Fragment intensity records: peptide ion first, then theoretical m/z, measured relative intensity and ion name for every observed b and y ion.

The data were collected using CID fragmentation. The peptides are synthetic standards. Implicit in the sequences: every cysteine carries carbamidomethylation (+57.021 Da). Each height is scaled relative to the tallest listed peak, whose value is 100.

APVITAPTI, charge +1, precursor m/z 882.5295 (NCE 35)
<peaks>
(268.166,3) (b3+)
(330.202,16) (y3+)
(381.250,5) (b4+)
(401.239,5) (y4+)
(482.297,18) (b5+)
(502.287,5) (y5+)
(553.334,100) (b6+)
(615.371,6) (y6+)
(650.387,2) (b7+)
(714.440,1) (y7+)
(751.435,10) (b8+)
(811.492,1) (y8+)
</peaks>

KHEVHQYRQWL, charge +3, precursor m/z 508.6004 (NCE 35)
<peaks>
(198.106,1) (b3++)
(266.161,1) (b2+)
(316.169,5) (b5++)
(318.181,1) (y2+)
(380.198,4) (b6++)
(383.206,1) (y5++)
(395.204,3) (b3+)
(446.240,1) (y3+)
(447.235,6) (y6++)
(461.730,1) (b7++)
(494.272,1) (b4+)
(515.765,4) (y7++)
(539.781,2) (b8++)
(565.299,9) (y8++)
(602.341,3) (y4+)
(603.810,4) (b9++)
(629.820,7) (y9++)
(631.331,7) (b5+)
(698.349,100) (y10++)
(759.390,1) (b6+)
(765.404,9) (y5+)
(893.463,7) (y6+)
(922.453,1) (b7+)
(1030.522,2) (y7+)
(1078.554,1) (b8+)
(1129.590,2) (y8+)
(1258.633,1) (y9+)
</peaks>

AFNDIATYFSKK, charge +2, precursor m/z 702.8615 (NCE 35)
<peaks>
(219.113,4) (b2+)
(275.208,2) (y2+)
(333.156,3) (b3+)
(362.240,7) (y3+)
(387.213,1) (y6++)
(448.183,28) (b4+)
(479.274,3) (y8++)
(509.308,12) (y4+)
(536.787,2) (y9++)
(561.267,10) (b5+)
(593.809,50) (y10++)
(629.809,1) (b11++)
(632.304,5) (b6+)
(667.343,16) (y11++)
(672.372,21) (y5+)
(733.352,3) (b7+)
(773.419,33) (y6+)
(844.456,100) (y7+)
(896.415,3) (b8+)
(957.540,34) (y8+)
(1043.483,2) (b9+)
(1072.567,17) (y9+)
(1130.515,2) (b10+)
(1186.610,19) (y10+)
(1258.610,2) (b11+)
(1333.679,1) (y11+)
</peaks>

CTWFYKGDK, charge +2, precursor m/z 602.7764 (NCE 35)
<peaks>
(224.132,1) (y4++)
(262.086,24) (b2+)
(262.140,24) (y2+)
(319.161,21) (y3+)
(379.198,3) (y6++)
(447.256,19) (y4+)
(448.165,23) (b3+)
(472.210,28) (b7++)
(472.237,28) (y7++)
(522.761,12) (y8++)
(529.724,8) (b8++)
(595.233,13) (b4+)
(610.320,17) (y5+)
(757.388,67) (y6+)
(758.297,30) (b5+)
(886.392,3) (b6+)
(943.413,100) (b7+)
(943.467,100) (y7+)
(1044.515,6) (y8+)
(1058.440,27) (b8+)
</peaks>

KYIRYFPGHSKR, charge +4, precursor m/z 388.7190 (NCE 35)
<peaks>
(175.119,4) (y1+)
(176.440,1) (y4+++)
(187.788,1) (b4+++)
(195.447,1) (y5+++)
(195.627,2) (y3++)
(203.128,1) (b3++)
(227.798,1) (y6+++)
(242.143,1) (b5+++)
(264.156,2) (y4++)
(281.179,1) (b4++)
(292.166,1) (b2+)
(292.667,1) (y5++)
(303.214,1) (y2+)
(331.175,1) (y8+++)
(341.193,3) (y6++)
(362.711,1) (b5++)
(383.209,1) (y9+++)
(388.210,1) (b9+++)
(390.246,2) (y3+)
(417.221,1) (b10+++)
(420.904,17) (y10+++)
(436.245,1) (b6++)
(459.919,2) (b11+++)
(475.258,100) (y11+++)
(484.771,1) (b7++)
(496.259,1) (y8++)
(513.282,1) (b8++)
(527.305,1) (y4+)
(561.351,1) (b4+)
(574.310,1) (y9++)
(581.811,1) (b9++)
(584.326,1) (y5+)
(625.327,2) (b10++)
(630.852,1) (y10++)
(681.379,1) (y6+)
(724.414,1) (b5+)
(871.482,1) (b6+)
</peaks>

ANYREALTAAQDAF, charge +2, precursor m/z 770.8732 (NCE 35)
<peaks>
(349.151,1) (b3+)
(352.150,3) (y3+)
(480.209,5) (y4+)
(505.252,1) (b4+)
(531.272,5) (b10++)
(551.246,19) (y5+)
(595.302,1) (b11++)
(622.283,18) (y6+)
(634.294,4) (b5+)
(652.815,18) (b12++)
(678.333,11) (y12++)
(688.334,100) (b13++)
(705.331,11) (b6+)
(723.331,35) (y7+)
(735.355,6) (y13++)
(818.416,22) (b7+)
(836.415,1) (y8+)
(907.452,1) (y9+)
(919.463,20) (b8+)
(990.500,28) (b9+)
(1036.495,2) (y10+)
(1061.537,14) (b10+)
(1189.596,8) (b11+)
(1192.596,1) (y11+)
(1304.623,2) (b12+)
</peaks>

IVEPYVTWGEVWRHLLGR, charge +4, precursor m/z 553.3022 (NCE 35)
<peaks>
(173.116,1) (y3++)
(175.119,2) (y1+)
(199.127,2) (y5+++)
(213.160,97) (b2+)
(232.140,1) (y2+)
(251.161,1) (y6+++)
(298.187,1) (y5++)
(313.187,1) (y7+++)
(342.202,33) (b3+)
(345.224,7) (y3+)
(346.210,6) (y8+++)
(376.238,4) (y6++)
(389.224,3) (y9+++)
(408.232,10) (y10+++)
(439.255,5) (b4+)
(458.309,5) (y4+)
(469.278,17) (y7++)
(470.258,33) (y11+++)
(503.941,67) (y12+++)
(518.812,16) (y8++)
(536.963,22) (y13+++)
(583.333,9) (y9++)
(591.318,10) (y14+++)
(595.367,3) (y5+)
(602.318,10) (b5+)
(611.844,32) (y10++)
(622.661,5) (b15+++)
(660.356,6) (b16+++)
(679.363,2) (b17+++)
(701.387,18) (b6+)
(704.883,63) (y11++)
(751.469,1) (y6+)
(755.407,100) (y12++)
(802.435,6) (b7+)
(804.942,27) (y13++)
(808.417,2) (b13++)
(876.946,2) (b14++)
(886.473,16) (y14++)
(933.489,1) (b15++)
(935.000,42) (y15++)
(937.548,4) (y7+)
(988.514,1) (b8+)
(999.521,1) (y16++)
(1018.541,1) (b17++)
(1036.616,1) (y8+)
(1045.535,1) (b9+)
(1174.578,1) (b10+)
(1222.680,1) (y10+)
(1273.646,1) (b11+)
</peaks>

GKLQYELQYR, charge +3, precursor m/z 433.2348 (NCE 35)
<peaks>
(150.108,1) (b3++)
(169.595,2) (y2++)
(175.119,5) (y1+)
(186.124,19) (b2+)
(214.137,1) (b4++)
(233.624,9) (y3++)
(290.166,32) (y4++)
(295.668,5) (b5++)
(299.208,8) (b3+)
(338.182,61) (y2+)
(354.687,6) (y5++)
(360.190,63) (b6++)
(416.732,67) (b7++)
(427.266,26) (b4+)
(466.241,100) (y3+)
(480.761,20) (b8++)
(500.248,3) (y7++)
(556.790,17) (y8++)
(562.293,8) (b9++)
(579.325,81) (y4+)
(590.330,15) (b5+)
(620.838,7) (y9++)
(708.367,7) (y5+)
(719.372,28) (b6+)
(832.456,6) (b7+)
(871.431,1) (y6+)
(960.515,1) (b8+)
</peaks>

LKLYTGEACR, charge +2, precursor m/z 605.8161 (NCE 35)
<peaks>
(175.119,1) (y1+)
(242.186,19) (b2+)
(310.194,1) (b5++)
(335.150,2) (y2+)
(347.153,1) (y6++)
(355.270,14) (b3+)
(403.226,1) (b7++)
(406.187,10) (y3+)
(428.685,1) (y7++)
(518.334,11) (b4+)
(535.229,5) (y4+)
(549.274,26) (y9++)
(592.251,29) (y5+)
(619.381,6) (b5+)
(676.403,2) (b6+)
(693.298,44) (y6+)
(805.445,5) (b7+)
(856.362,66) (y7+)
(876.483,2) (b8+)
(969.446,100) (y8+)
(1036.513,2) (b9+)
(1097.541,1) (y9+)
</peaks>

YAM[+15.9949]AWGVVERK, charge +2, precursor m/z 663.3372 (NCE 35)
<peaks>
(235.108,4) (b2+)
(303.214,22) (y2+)
(344.211,4) (y6++)
(382.143,26) (b3+)
(432.257,14) (y3+)
(437.251,4) (y7++)
(453.180,17) (b4+)
(472.769,10) (y8++)
(531.325,49) (y4+)
(546.287,48) (y9++)
(581.805,23) (y10++)
(590.284,13) (b10++)
(639.260,52) (b5+)
(687.415,100) (y6+)
(696.281,6) (b6+)
(795.349,12) (b7+)
(873.494,62) (y7+)
(894.418,9) (b8+)
(944.531,41) (y8+)
(1023.460,19) (b9+)
(1091.567,7) (y9+)
(1162.604,2) (y10+)
(1179.562,17) (b10+)
</peaks>

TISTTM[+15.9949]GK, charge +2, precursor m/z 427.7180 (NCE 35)
<peaks>
(147.113,1) (y1+)
(204.134,1) (y2+)
(215.139,28) (b2+)
(277.136,2) (y5++)
(302.171,6) (b3+)
(351.170,1) (y3+)
(377.194,1) (y7++)
(403.219,1) (b4+)
(452.217,1) (y4+)
(504.266,1) (b5+)
(553.265,30) (y5+)
(640.297,100) (y6+)
(651.302,1) (b6+)
(708.323,1) (b7+)
(753.381,1) (y7+)
</peaks>